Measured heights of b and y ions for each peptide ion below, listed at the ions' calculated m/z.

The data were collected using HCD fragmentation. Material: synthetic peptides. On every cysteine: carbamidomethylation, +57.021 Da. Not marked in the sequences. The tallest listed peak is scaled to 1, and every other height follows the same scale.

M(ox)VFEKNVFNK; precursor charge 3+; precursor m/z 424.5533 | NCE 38
147.113 (rel. int. 0.73) [y1]
247.111 (rel. int. 0.18) [b2]
261.156 (rel. int. 1.00) [y2]
311.171 (rel. int. 0.02) [y5 2+]
375.219 (rel. int. 0.10) [y6 2+]
394.180 (rel. int. 0.08) [b3]
408.224 (rel. int. 0.95) [y3]
507.293 (rel. int. 0.27) [y4]
513.274 (rel. int. 0.07) [y8 2+]
621.336 (rel. int. 0.21) [y5]
749.430 (rel. int. 0.13) [y6]
878.473 (rel. int. 0.05) [y7]

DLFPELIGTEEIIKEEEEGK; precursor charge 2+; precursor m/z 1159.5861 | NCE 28
147.113 (rel. int. 0.01) [y1]
204.134 (rel. int. 0.07) [y2]
229.118 (rel. int. 0.14) [b2]
333.177 (rel. int. 0.05) [y3]
376.187 (rel. int. 0.10) [b3]
462.219 (rel. int. 0.05) [y4]
473.239 (rel. int. 0.02) [b4]
591.262 (rel. int. 0.05) [y5]
602.282 (rel. int. 0.06) [b5]
715.366 (rel. int. 0.18) [b6]
717.354 (rel. int. 0.01) [y12 2+]
720.305 (rel. int. 0.06) [y6]
745.865 (rel. int. 0.02) [y13 2+]
802.407 (rel. int. 0.03) [y14 2+]
828.450 (rel. int. 0.14) [b7]
848.400 (rel. int. 0.10) [y7]
858.949 (rel. int. 0.06) [y15 2+]
885.472 (rel. int. 0.02) [b8]
923.470 (rel. int. 0.01) [y16 2+]
961.484 (rel. int. 0.06) [y8]
971.996 (rel. int. 1.00) [y17 2+]
986.519 (rel. int. 0.01) [b9]
1045.531 (rel. int. 0.22) [y18 2+]
1074.568 (rel. int. 0.03) [y9]
1102.073 (rel. int. 0.05) [y19 2+]
1203.610 (rel. int. 0.03) [y10]
1244.604 (rel. int. 0.01) [b11]
1332.653 (rel. int. 0.03) [y11]
1357.689 (rel. int. 0.01) [b12]
1433.701 (rel. int. 0.02) [y12]
1490.722 (rel. int. 0.07) [y13]

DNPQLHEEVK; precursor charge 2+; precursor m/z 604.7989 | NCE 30
147.113 (rel. int. 0.10) [y1]
230.077 (rel. int. 0.14) [b2]
246.181 (rel. int. 0.13) [y2]
327.130 (rel. int. 0.01) [b3]
375.224 (rel. int. 0.02) [y3]
441.738 (rel. int. 0.01) [y7 2+]
455.188 (rel. int. 0.02) [b4]
490.264 (rel. int. 1.00) [y8 2+]
504.266 (rel. int. 0.05) [y4]
547.285 (rel. int. 0.10) [y9 2+]
568.273 (rel. int. 0.02) [b5]
641.325 (rel. int. 0.15) [y5]
705.331 (rel. int. 0.02) [b6]
754.409 (rel. int. 0.17) [y6]
834.374 (rel. int. 0.02) [b7]
882.468 (rel. int. 0.06) [y7]
963.417 (rel. int. 0.06) [b8]
979.521 (rel. int. 0.27) [y8]
1062.485 (rel. int. 0.03) [b9]

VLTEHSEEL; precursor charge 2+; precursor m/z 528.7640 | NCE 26
132.102 (rel. int. 0.95) [y1]
213.160 (rel. int. 0.33) [b2]
796.384 (rel. int. 0.16) [b7]
844.368 (rel. int. 1.00) [y7]
925.426 (rel. int. 0.49) [b8]
957.452 (rel. int. 0.21) [y8]

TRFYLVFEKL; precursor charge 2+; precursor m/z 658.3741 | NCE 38
132.102 (rel. int. 0.09) [y1]
258.156 (rel. int. 0.13) [b2]
260.197 (rel. int. 0.47) [y2]
568.288 (rel. int. 0.29) [b4]
681.372 (rel. int. 0.82) [b5]
780.440 (rel. int. 1.00) [b6]
927.509 (rel. int. 0.46) [b7]
1056.551 (rel. int. 0.55) [b8]
1184.646 (rel. int. 0.06) [b9]

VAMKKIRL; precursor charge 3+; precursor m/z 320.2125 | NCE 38
132.102 (rel. int. 0.06) [y1]
171.113 (rel. int. 0.03) [b2]
288.203 (rel. int. 0.43) [y2]
329.242 (rel. int. 0.05) [y5 2+]
401.287 (rel. int. 0.40) [y3]
529.382 (rel. int. 1.00) [y4]
657.477 (rel. int. 0.63) [y5]
788.518 (rel. int. 0.06) [y6]